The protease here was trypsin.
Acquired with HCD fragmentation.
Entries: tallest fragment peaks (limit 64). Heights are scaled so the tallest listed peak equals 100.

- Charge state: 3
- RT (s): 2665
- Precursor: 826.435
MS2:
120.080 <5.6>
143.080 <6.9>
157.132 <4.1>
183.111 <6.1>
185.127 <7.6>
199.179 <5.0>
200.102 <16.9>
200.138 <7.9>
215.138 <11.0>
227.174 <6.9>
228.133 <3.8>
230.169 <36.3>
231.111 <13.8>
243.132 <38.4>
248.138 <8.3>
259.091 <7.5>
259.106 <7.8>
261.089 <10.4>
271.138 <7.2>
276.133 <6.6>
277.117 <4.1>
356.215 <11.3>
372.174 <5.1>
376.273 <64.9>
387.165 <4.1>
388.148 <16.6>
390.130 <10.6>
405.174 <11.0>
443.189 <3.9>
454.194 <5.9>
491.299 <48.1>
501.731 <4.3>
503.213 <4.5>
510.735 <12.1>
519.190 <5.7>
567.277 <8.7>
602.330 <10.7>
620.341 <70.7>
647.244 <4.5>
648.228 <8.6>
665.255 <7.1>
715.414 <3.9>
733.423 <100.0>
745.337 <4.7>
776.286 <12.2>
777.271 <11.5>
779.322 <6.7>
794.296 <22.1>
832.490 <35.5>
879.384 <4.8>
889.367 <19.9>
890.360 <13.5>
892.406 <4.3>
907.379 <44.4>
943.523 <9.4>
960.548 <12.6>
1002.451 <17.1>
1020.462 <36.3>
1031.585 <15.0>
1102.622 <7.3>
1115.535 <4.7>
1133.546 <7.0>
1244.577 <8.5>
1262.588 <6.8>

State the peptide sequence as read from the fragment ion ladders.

The neutral mass calculated from the precursor m/z 826.435 and charge 3+ is 2476.283 Da.

y series, read from the C-terminus, starting from water plus a proton (19.018):
y1 376.273: +357.255 = K(+229.16)
y2 491.299: +115.026 = D
y3 620.341: +129.042 = E
y4 733.423: +113.082 = L/I
y5 832.490: +99.067 = V
y6 960.548: +128.058 = Q
y7 1031.585: +71.037 = A
y8 1102.622: +71.037 = A
End of the y ladder to MH+: 1374.67 = an unread stretch

In the b series, reading runs from the N-terminus and begins at a proton (1.007):
b2 276.133: +275.126 = possibly F + Q (order not shown)
b3 405.174: +129.041 = E
b5 665.255: +260.081 = possibly E + M (order not shown)
b6 794.296: +129.041 = E
b7 907.379: +113.083 = L/I
b8 1020.462: +113.083 = L/I
b9 1133.546: +113.084 = L/I
b10 1262.588: +129.042 = E

Between the cleavages of b 1262.588 and y 1102.622, by the precursor mass: 113.09 = L/I

Putting the steps together: <275.126>E<260.081>ELLLELAAQVLEDK(+229.16). This is not a full sequence. L = Leu or Ile.

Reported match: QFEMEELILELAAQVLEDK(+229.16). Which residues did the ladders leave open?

QF weighs 275.127, for the gap of 275.126.
ME weighs 260.083, for the gap of 260.081.
Peptide mass: 2476.297 Da (calculated).

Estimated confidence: high, 99%
Peak identities: y4 = 733.42; y3 = 620.34; y1 = 376.27; y2 = 491.30; b7 = 907.38; int(EL) = 243.13; whole tag = 230.17; b8 = 1020.46; y5 = 832.49; b6 = 794.30; b7-18 = 889.37; b8-18 = 1002.45; int(AQ) = 200.10; b3-17 = 388.15; y7 = 1031.59; b7-17 = 890.36; y6 = 960.55; b6-18 = 776.29; b6-17 = 777.27; int(ELI) = 356.22; b3 = 405.17; int(EL-28) = 215.14; y3-18 = 602.33; int(EME) = 390.13; int(EM) = 261.09; y6-17 = 943.52; b5-17 = 648.23; b10-18 = 1244.58; a2 = 248.14; int(QV-28) = 200.14; b2-17 = 259.11; int(LA) = 185.13; int(EE) = 259.09; y8 = 1102.62; int(AAQ) = 271.14; b5 = 665.26; b9 = 1133.55; int(LI) = 227.17; int(AA) = 143.08; b10 = 1262.59; b2 = 276.13; b4-17 = 519.19; imm F = 120.08; int(EEL) = 372.17; int(LI-28) = 199.18; a7 = 879.38; b9-18 = 1115.54; b5-18 = 647.24; int(MEEL) = 503.21; int(FE) = 277.12; int(LA-28) = 157.13; b3-18 = 387.17; y4-18 = 715.41; int(QV) = 228.13